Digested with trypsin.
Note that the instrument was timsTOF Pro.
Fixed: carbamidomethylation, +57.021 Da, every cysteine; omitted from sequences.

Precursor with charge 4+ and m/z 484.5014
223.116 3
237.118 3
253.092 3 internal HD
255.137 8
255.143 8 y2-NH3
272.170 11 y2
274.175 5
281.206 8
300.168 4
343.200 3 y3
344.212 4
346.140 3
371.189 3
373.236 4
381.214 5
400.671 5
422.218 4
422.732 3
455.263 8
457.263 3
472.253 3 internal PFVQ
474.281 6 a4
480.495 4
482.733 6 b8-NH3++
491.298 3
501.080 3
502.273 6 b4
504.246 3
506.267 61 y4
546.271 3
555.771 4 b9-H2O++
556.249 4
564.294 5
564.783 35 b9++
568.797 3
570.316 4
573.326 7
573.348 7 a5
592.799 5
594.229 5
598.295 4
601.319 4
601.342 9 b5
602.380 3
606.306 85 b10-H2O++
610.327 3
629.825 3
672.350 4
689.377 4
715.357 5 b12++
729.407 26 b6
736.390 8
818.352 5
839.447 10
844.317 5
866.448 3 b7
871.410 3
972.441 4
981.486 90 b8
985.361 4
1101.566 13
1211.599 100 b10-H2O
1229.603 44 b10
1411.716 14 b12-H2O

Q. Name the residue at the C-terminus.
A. Arginine, R.

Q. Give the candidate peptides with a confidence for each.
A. TRPFVQHDFTVTYAPR, probability 0.99

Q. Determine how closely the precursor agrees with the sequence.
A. The theoretical value, m/z 484.5022, yields a relative error of -1.7 ppm.

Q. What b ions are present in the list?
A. b4, b5, b6, b7, b8, b9, b10 and b12.